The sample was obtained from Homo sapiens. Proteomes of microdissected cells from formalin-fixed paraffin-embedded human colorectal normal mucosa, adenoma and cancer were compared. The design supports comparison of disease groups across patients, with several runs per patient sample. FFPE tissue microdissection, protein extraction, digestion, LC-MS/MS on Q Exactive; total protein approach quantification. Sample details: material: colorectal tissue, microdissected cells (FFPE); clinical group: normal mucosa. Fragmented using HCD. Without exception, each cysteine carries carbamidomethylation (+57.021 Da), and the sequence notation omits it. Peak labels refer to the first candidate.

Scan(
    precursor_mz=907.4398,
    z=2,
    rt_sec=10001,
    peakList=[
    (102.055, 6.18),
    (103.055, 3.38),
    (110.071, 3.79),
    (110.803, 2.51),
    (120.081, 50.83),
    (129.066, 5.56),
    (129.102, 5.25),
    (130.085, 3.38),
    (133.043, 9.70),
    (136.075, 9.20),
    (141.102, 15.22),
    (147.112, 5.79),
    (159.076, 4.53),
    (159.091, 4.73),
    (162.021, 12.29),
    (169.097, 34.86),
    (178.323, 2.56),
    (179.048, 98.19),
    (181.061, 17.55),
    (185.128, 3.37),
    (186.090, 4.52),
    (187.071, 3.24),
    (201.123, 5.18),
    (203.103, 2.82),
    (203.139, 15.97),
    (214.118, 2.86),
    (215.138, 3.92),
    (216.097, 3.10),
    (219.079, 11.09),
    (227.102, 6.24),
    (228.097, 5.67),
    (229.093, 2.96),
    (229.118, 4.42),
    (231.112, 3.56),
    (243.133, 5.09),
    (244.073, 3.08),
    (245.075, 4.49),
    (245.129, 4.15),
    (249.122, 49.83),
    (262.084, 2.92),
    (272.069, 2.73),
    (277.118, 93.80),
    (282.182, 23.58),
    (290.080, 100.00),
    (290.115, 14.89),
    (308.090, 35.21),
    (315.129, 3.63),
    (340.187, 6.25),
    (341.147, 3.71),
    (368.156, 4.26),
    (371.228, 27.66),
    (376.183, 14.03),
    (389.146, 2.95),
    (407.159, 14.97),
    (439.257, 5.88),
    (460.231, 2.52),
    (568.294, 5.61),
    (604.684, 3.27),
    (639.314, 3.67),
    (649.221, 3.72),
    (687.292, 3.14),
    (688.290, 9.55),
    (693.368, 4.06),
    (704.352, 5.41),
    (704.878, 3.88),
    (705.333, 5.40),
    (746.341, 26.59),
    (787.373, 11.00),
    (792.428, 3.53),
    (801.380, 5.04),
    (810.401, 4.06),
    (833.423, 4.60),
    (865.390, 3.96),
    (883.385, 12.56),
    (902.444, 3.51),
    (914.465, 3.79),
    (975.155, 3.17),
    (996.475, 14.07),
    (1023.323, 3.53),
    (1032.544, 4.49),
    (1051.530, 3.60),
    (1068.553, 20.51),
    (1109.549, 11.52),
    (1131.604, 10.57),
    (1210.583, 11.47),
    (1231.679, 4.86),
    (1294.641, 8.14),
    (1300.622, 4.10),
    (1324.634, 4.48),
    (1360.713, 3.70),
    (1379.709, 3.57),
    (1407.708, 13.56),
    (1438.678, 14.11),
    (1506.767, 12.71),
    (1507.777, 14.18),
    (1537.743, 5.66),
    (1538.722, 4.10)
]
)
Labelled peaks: 179.05: y1 | 308.09: y2 | 407.16: y3 | 746.34: y6 | 883.39: y7 | 996.48: y8 | 1109.55: y9 | 1210.58: y10 | 1324.63: y11 | 1438.68: y12 | 1537.74: y13 | 277.12: b2 | 376.18: b3 | 705.33: b6 | 1068.55: b9 | 1294.64: b11 | 1407.71: b12 | 704.35: b12^2 | 1506.77: b13 | 290.08: y2-H2O | 389.15: y3-H2O | 865.39: y7-H2O | 687.29: b6-H2O | 688.29: b6-NH3 | 801.38: b7-NH3 | 914.47: b8-NH3 | 1051.53: b9-NH3 | 639.31: b11-NH3^2 | 249.12: a2 | 201.12: internal-EV-CO | 214.12: internal-VN | 215.14: internal-TI | 216.10: internal-NT | 227.10: internal-PE | 229.09: internal-NN | 229.12: internal-EV | 243.13: internal-EI | 340.19: internal-PEI | 568.29: internal-PEIVE | 102.06: E immonium | 110.07: H immonium | 120.08: F immonium | 133.04: C(cam) immonium | 1507.78: b13 13C
Best hit: FEVNNTILHPEIVEC, 99%
PTMs: only the fixed ones
Monoisotopic mass: 1812.8716 Da
Precursor mass error: -3.6 ppm
Cleavages seen: 12 of 14
From protein: Xaa-Pro dipeptidase (PEPD, P12955)
Residues: 169-183